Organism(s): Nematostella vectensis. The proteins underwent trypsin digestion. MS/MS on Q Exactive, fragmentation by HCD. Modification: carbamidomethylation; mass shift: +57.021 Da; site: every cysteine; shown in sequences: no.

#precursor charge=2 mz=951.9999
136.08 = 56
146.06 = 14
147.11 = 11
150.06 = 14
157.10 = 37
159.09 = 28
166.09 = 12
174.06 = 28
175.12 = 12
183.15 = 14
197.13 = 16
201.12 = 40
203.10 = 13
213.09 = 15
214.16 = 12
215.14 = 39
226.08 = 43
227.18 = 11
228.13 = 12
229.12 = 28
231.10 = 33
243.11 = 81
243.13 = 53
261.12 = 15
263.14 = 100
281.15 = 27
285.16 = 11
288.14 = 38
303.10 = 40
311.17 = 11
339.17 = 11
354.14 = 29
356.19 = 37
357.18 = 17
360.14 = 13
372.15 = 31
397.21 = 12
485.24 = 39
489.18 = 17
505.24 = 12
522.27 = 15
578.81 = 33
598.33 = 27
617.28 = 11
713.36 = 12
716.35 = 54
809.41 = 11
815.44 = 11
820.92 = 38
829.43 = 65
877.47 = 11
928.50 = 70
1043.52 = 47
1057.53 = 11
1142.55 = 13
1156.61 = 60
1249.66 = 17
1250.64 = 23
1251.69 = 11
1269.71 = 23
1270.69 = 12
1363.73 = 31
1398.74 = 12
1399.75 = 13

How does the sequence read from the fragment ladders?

The uncharged mass of the precursor at m/z 951.9999 (2+) is 1901.985 Da.

y ions: C-terminus first, starting mass water plus a proton (19.018):
y1 150.06: +131.04 = M
y2 263.14: +113.08 = L/I
y4 505.24: +242.10 = perhaps N + Q (order unknown)
What remains between the final y ion and the whole peptide (MH+)? 1397.75 = residues not identified by this step

Series: b; read from: N-terminus; start: a proton (1.007):
b2 231.10: +230.09 = perhaps E + T, or M + V (order unknown)
b3 360.14: +129.04 = E
b4 489.18: +129.04 = E
b5 617.28: +128.10 = K
b6 716.35: +99.07 = V
b7 829.43: +113.08 = L/I
b8 928.50: +99.07 = V
b9 1043.52: +115.02 = D
b10 1156.61: +113.09 = L/I
b12 1398.74: +242.13 = perhaps E + L/I, or K + N (order unknown)

So far the sequence reads {230.09}EEKVLVDL{242.13}{242.10}LM, with masses in place of the unread parts. L is written for L/I.

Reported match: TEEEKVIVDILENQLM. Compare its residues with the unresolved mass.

- TE: calculated 230.090, observed 230.09
- LE: calculated 242.127, observed 242.13
- NQ: calculated 242.102, observed 242.10
Total: 1901.966 Da calculated, 1901.985 Da from the precursor.

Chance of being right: 0.99
Peak identities: {"y1": 150.06, "y2": 263.14, "y4": 505.24, "b2": 231.10, "b3": 360.14, "b4": 489.18, "b5": 617.28, "b6": 716.35, "b7": 829.43, "b8": 928.50, "b9": 1043.52, "b9++": 522.27, "b10": 1156.61, "b10++": 578.81, "b11": 1269.71, "b12": 1398.74, "b14++": 820.92, "b15++": 877.47, "y9-NH3": 1057.53, "b2-H2O": 213.09, "b11-H2O": 1251.69, "a2": 203.10, "internal LEN-H2O": 339.17, "internal ENQ-H2O": 354.14, "internal NQL": 356.19, "internal LEN": 357.18, "internal ENQ": 372.15, "internal LENQ": 485.24, "b12 iso1": 1399.75}